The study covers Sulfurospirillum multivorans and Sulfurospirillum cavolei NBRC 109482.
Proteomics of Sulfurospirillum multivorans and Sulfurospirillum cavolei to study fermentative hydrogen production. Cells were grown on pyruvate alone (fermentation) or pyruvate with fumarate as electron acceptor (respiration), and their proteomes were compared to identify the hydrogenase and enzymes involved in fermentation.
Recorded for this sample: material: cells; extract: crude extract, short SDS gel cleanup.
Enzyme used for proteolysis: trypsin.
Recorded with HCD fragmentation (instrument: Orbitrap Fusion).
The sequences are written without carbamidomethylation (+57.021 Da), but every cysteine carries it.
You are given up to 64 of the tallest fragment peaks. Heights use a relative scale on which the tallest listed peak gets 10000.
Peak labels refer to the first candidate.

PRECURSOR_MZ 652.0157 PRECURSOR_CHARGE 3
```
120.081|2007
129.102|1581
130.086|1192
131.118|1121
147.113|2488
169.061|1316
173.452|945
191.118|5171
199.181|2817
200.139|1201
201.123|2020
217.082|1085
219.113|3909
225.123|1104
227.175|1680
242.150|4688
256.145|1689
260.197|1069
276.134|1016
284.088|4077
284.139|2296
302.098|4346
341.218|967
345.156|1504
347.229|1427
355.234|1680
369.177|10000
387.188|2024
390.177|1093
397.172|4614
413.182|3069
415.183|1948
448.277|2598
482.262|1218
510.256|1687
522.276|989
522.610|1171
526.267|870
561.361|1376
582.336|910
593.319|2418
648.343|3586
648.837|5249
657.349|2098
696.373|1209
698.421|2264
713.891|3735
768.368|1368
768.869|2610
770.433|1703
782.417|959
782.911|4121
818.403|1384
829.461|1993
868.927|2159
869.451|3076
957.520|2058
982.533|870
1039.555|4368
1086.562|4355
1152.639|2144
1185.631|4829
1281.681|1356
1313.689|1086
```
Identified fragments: 129.102 y(1)-18, 130.086 y(1)-17, 147.113 y(1), 169.061 b(2)-18, 199.181 internal II-28, 201.123 internal SL, 227.175 internal II, 242.150 internal IQ, 260.197 y(2), 284.088 b(3)-18, 302.098 b(3), 341.218 internal IQV, 347.229 y(3), 355.234 internal IIQ, 387.188 a(4), 397.172 b(4)-18, 415.183 b(4), 448.277 y(4), 510.256 b(5)-18, 561.361 y(5), 593.319 y(10)^2+, 648.343 y(11)-18^2+, 648.837 y(11)-17^2+, 657.349 y(11)^2+, 698.421 y(6), 713.891 y(12)^2+, 770.433 y(13)^2+, 829.461 y(7), 957.520 y(8), 1086.562 y(9), 1185.631 y(10), 1313.689 y(11)
Proposed peptide: EGDIIIQVEQMHITSLK, secure
Modifications: none; Chemical formula: C85H144N22O28S; Calculated monoisotopic mass: 1953.0241 Da; Mass error: +0.6 ppm; Explained intensity: 54%; Backbone bonds with an ion: 14 of 16; Organism: Sulfurospirillum multivorans; Neutral mass: 1953.025 Da
Probable second peptide in the scan: FAGNPWEIGLSEAHNALK/3 at m/z 652.00, with 219.113 b(2), 276.134 b(3), 390.177 b(4), 582.336 y(5), 782.417 y(7), 869.451 y(8), 982.533 y(9), 1039.555 y(10), 1152.639 y(11), 1281.681 y(12)